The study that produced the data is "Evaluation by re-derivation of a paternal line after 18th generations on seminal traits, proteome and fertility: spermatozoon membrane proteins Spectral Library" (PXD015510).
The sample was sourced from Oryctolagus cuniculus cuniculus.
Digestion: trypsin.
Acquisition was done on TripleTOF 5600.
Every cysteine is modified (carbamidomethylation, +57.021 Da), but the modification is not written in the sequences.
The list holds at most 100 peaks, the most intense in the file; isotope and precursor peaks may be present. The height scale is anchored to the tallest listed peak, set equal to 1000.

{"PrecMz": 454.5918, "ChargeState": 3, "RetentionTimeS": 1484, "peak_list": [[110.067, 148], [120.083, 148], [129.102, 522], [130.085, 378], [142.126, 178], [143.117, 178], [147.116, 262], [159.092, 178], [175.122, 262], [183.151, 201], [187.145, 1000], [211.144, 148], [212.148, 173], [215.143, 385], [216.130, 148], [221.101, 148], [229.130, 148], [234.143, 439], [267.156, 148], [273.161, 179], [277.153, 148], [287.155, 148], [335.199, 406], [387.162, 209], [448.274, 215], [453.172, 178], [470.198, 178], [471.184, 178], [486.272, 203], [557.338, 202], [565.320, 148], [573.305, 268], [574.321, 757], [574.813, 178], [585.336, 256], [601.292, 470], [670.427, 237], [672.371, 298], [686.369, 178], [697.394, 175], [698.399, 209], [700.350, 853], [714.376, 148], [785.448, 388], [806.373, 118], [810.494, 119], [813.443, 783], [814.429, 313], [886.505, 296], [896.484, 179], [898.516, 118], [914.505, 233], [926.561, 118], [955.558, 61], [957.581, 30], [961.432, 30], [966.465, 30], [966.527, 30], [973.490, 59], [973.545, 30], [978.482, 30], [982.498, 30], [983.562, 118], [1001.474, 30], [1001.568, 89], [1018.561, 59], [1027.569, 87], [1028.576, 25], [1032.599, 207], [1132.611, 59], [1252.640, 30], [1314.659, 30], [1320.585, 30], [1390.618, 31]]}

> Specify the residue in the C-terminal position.
Lysine [K].

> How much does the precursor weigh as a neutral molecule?
The calculation (m/z − 1.00728) × 3 returns 1360.754 Da.

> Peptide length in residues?
Residues: 12.

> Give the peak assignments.
129.102 [y1-H2O], 130.085 [y1-NH3], 159.092 [y3-H2O++], 187.145 [a2], 215.143 [b2], 216.130 [y2-H2O], 234.143 [y2], 335.199 [y3], 387.162 [internal DDR], 448.274 [y4], 565.320 [y10-H2O++], 574.321 [y10++], 601.292 [b5], 896.484 [b8-H2O], 914.505 [b8], 1027.569 [b9], 1028.576 [b9 M+1], 1032.599 [y9]

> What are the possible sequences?
TLDDRTLVITSK
Conf.: 0.98
Lower-ranked matches: none close

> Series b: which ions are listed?
b2, b5, b8 and b9.

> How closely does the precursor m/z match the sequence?
With a calculated m/z of 454.5927, the error comes to -1.9 ppm.